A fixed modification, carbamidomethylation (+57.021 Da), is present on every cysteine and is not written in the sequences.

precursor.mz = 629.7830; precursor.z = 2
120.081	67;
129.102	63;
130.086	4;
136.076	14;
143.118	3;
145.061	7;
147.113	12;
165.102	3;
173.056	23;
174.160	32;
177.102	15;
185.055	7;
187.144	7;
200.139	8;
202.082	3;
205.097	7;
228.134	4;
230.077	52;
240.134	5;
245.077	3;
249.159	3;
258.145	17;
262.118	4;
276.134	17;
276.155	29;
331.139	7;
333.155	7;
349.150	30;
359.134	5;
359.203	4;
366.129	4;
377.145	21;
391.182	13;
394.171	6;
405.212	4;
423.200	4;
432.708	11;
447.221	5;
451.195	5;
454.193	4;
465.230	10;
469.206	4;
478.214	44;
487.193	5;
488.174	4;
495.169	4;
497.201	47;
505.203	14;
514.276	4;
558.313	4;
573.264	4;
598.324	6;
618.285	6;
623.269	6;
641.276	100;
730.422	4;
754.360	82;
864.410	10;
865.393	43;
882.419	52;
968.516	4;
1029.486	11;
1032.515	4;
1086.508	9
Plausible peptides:
1. DGGFQIYSDEK (confidence 99%)
Modifications: none
Molecular formula: C55H79N13O21
Theoretical neutral mass: 1257.5513 Da
Bond coverage: 9 of 10
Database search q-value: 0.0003
Protein: Proteasome subunit alpha type (PUP2, Q59PZ1)
Residues whose order the peaks leave open: D1-G2
Marked peaks:
120.081	67 [imm. F];
129.102	63 [y1-H2O];
130.086	4 [y1-NH3];
136.076	14 [imm. Y];
143.118	3 [?];
145.061	7 [a2];
147.113	12 [y1];
165.102	3 [?];
173.056	23 [b2];
174.160	32 [?];
177.102	15 [internal-GF-CO];
185.055	7 [?];
187.144	7 [?];
200.139	8 [?];
202.082	3 [a3];
205.097	7 [internal-GF];
228.134	4 [?];
230.077	52 [b3];
240.134	5 [?];
245.077	3 [internal-DE];
249.159	3 [?];
258.145	17 [y2-H2O];
262.118	4 [internal-GGF];
276.134	17 [internal-FQ];
276.155	29 [y2];
331.139	7 [?];
333.155	7 [internal-GFQ];
349.150	30 [a4];
359.134	5 [b4-H2O];
359.203	4 [?];
366.129	4 [internal-YSD];
377.145	21 [b4];
391.182	13 [y3];
394.171	6 [?];
405.212	4 [internal-QIY];
423.200	4 [?];
432.708	11 [y7-H2O^2];
447.221	5 [?];
451.195	5 [?];
454.193	4 [?];
465.230	10 [?];
469.206	4 [?];
478.214	44 [y4];
487.193	5 [b5-H2O];
488.174	4 [b5-NH3];
495.169	4 [internal-YSDE];
497.201	47 [?];
505.203	14 [b5];
514.276	4 [?];
558.313	4 [?];
573.264	4 [?];
598.324	6 [?];
618.285	6 [b6];
623.269	6 [y5-H2O];
641.276	100 [y5];
730.422	4 [?];
754.360	82 [y6];
864.410	10 [y7-H2O];
865.393	43 [y7-NH3];
882.419	52 [y7];
968.516	4 [?];
1029.486	11 [y8];
1032.515	4 [?];
1086.508	9 [y9]

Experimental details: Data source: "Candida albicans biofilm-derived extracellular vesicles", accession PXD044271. Derived from Candida albicans. Recorded for this sample: strain: SC5314; material: biofilm-derived extracellular vesicles; medium: RPMI 1640 with HEPES; time: 48 h biofilm growth. Peptides were produced with trypsin as the protease. Instrument: Q Exactive HF.